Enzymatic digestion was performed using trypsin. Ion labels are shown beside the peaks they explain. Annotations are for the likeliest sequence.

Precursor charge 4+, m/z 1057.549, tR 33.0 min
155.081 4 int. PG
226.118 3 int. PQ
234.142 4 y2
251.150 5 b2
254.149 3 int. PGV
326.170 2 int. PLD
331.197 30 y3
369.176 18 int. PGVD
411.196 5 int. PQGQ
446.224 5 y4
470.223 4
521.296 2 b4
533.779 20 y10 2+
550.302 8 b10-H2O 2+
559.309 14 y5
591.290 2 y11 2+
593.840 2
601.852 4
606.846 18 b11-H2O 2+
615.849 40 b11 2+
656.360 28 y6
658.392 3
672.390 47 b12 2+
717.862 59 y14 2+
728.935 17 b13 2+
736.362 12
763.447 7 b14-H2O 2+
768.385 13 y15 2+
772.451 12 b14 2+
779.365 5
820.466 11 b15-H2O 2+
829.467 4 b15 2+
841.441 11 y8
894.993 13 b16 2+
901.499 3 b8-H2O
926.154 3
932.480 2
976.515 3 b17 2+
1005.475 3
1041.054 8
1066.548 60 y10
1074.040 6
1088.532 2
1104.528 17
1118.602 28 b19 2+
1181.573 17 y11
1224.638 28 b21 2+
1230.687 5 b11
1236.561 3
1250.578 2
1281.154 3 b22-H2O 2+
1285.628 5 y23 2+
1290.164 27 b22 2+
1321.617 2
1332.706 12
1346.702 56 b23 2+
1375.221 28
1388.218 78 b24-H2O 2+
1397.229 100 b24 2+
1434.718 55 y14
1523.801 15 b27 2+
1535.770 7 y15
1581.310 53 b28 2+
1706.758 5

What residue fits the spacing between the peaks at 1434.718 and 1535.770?
Gap of 101.052 observed, consistent with residue mass 101.048 for threonine (T).

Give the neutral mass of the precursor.
It is 4226.167 Da, since (m/z − 1.00728) × 4 gives that value.

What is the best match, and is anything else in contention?
1. LHNRPTISPTLLLSNMYQRPDMITPGVDPQGQPLDPSK	very strong

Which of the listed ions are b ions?
b2, b4, b11, b12, b13, b14, b15, b16, b17, b19, b21, b22, b23, b24, b27 and b28.